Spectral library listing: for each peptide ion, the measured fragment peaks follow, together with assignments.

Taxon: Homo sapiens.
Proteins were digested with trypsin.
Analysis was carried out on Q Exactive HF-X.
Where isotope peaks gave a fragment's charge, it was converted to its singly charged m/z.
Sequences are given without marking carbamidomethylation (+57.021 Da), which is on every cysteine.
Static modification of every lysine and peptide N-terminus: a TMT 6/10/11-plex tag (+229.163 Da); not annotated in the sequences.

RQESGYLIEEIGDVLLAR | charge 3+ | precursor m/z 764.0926
mz 102.0551 intensity 12 <immonium E>, mz 110.0714 intensity 29, mz 120.0810 intensity 26, mz 136.0760 intensity 30 <immonium Y>, mz 175.1193 intensity 29 <y1>
mz 230.1705 intensity 43 <whole tag>, mz 286.1402 intensity 10 <internal IGD>, mz 376.2762 intensity 36, mz 442.3243 intensity 12, mz 473.3316 intensity 18
mz 571.3936 intensity 49 <y5>, mz 694.4103 intensity 25, mz 743.4423 intensity 59 <y7>, mz 777.4699 intensity 15, mz 780.4586 intensity 11
mz 787.4276 intensity 22 <b5>, mz 808.4526 intensity 43, mz 856.5273 intensity 32 <y8>, mz 890.5534 intensity 13, mz 922.4960 intensity 68 <a6>
mz 927.5273 intensity 16, mz 933.4637 intensity 13 <b6-17>, mz 950.4911 intensity 98 <b6>, mz 955.5224 intensity 13, mz 961.5897 intensity 10
mz 985.5698 intensity 29 <y9>, mz 995.5174 intensity 10, mz 1012.5436 intensity 67, mz 1035.5811 intensity 58 <a7>, mz 1063.5754 intensity 100 <b7>
mz 1114.6122 intensity 51 <y10>, mz 1148.6658 intensity 12 <a8>, mz 1176.6588 intensity 39 <b8>, mz 1227.6958 intensity 20 <y11>, mz 1277.7073 intensity 11 <a9>
mz 1305.7026 intensity 55 <b9>, mz 1406.7521 intensity 12 <a10>, mz 1434.7458 intensity 45 <b10>, mz 1719.8785 intensity 23 <b13>, mz 2290.2656 intensity 23 <p>
ID confidence: firm

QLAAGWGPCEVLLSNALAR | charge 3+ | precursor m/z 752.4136
mz 101.0709 intensity 15 <immonium Q>, mz 120.0808 intensity 53, mz 159.0917 intensity 19 <immonium W>, mz 175.1189 intensity 19 <y1>, mz 226.0822 intensity 18
mz 230.1701 intensity 67 <whole tag>, mz 240.0978 intensity 19, mz 258.0908 intensity 13, mz 358.2295 intensity 14 <b1>, mz 387.1323 intensity 22 <internal PCE>
mz 535.3087 intensity 14, mz 542.3500 intensity 27 <b3>, mz 613.3878 intensity 22 <b4>, mz 624.3762 intensity 13, mz 631.3521 intensity 34 <y6>
mz 651.3939 intensity 12, mz 670.4097 intensity 54 <b5>, mz 676.4069 intensity 14, mz 682.3762 intensity 22, mz 744.4360 intensity 33 <y7>
mz 813.4911 intensity 13, mz 828.4940 intensity 20 <a6>, mz 856.4875 intensity 21 <b6>, mz 857.5182 intensity 35 <y8>, mz 897.5405 intensity 14
mz 911.4916 intensity 15, mz 913.5090 intensity 43 <b7>, mz 956.5875 intensity 16 <y9>, mz 1085.6302 intensity 14 <y10>, mz 1267.7466 intensity 72
mz 1367.8188 intensity 52, mz 1467.8815 intensity 26, mz 1475.8007 intensity 20, mz 1495.8770 intensity 100, mz 1614.9510 intensity 30
mz 1622.8674 intensity 14, mz 1642.9464 intensity 54, mz 1750.9084 intensity 37, mz 1756.0251 intensity 19, mz 1885.0714 intensity 14
ID confidence: firm

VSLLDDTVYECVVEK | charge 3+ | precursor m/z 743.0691
mz 102.0549 intensity 10 <immonium E>, mz 120.0807 intensity 12, mz 133.0430 intensity 14 <immonium C(cam)>, mz 136.0757 intensity 57 <immonium Y>, mz 199.0714 intensity 8
mz 201.1232 intensity 9 <internal SL>, mz 229.1184 intensity 12 <internal LD>, mz 230.1701 intensity 48 <whole tag>, mz 232.1116 intensity 13, mz 284.1241 intensity 12
mz 293.1132 intensity 15 <internal YE>, mz 314.0981 intensity 9, mz 329.2384 intensity 9 <b1>, mz 362.1346 intensity 15, mz 376.2756 intensity 59 <y1>
mz 416.2703 intensity 9 <b2>, mz 454.2610 intensity 10, mz 505.3185 intensity 61 <y2>, mz 529.3549 intensity 27 <b3>, mz 604.3870 intensity 73 <y3>
mz 614.2919 intensity 48, mz 636.3654 intensity 8, mz 642.4389 intensity 26 <b4>, mz 699.3805 intensity 21, mz 703.4552 intensity 19 <y4>
mz 727.3756 intensity 45, mz 757.4664 intensity 23 <b5>, mz 798.4128 intensity 62, mz 863.4860 intensity 18 <y5>, mz 872.4933 intensity 42 <b6>
mz 899.4597 intensity 13, mz 927.4557 intensity 100, mz 955.5298 intensity 52 <b7-18>, mz 973.5401 intensity 53 <b7>, mz 992.5258 intensity 8 <y6>
mz 1026.5247 intensity 11, mz 1054.5984 intensity 21 <b8-18>, mz 1072.6094 intensity 37 <b8>, mz 1155.5864 intensity 9 <y7>, mz 2051.0459 intensity 9
ID confidence: firm

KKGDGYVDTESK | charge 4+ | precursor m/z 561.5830
mz 102.0549 intensity 6 <immonium E>, mz 110.0712 intensity 44, mz 112.0504 intensity 7, mz 136.0618 intensity 7, mz 136.0757 intensity 9 <immonium Y>
mz 173.1497 intensity 6, mz 175.1189 intensity 17, mz 213.7325 intensity 14, mz 230.1702 intensity 100 <whole tag>, mz 248.1807 intensity 18
mz 344.2125 intensity 9, mz 358.2285 intensity 11, mz 361.2105 intensity 15, mz 376.2754 intensity 34 <y1>, mz 447.3126 intensity 9
mz 463.3075 intensity 34 <y2>, mz 505.2972 intensity 8, mz 663.3867 intensity 11, mz 693.3976 intensity 7 <y4>, mz 903.5440 intensity 7
mz 961.6149 intensity 8, mz 964.5308 intensity 8, mz 966.5381 intensity 40, mz 1058.6620 intensity 43, mz 1079.6327 intensity 13
mz 1116.7338 intensity 41 <b4>, mz 1122.6583 intensity 84, mz 1153.7035 intensity 9, mz 1173.7551 intensity 16 <b5>, mz 1182.6899 intensity 17
mz 1209.6774 intensity 30, mz 1308.8243 intensity 63 <a6>, mz 1334.7727 intensity 6, mz 1336.8198 intensity 9 <b6>, mz 1394.7906 intensity 7
mz 1524.8254 intensity 18, mz 1527.8330 intensity 13, mz 1550.9139 intensity 35 <b8>, mz 1682.9574 intensity 29, mz 2088.1768 intensity 8
ID confidence: firm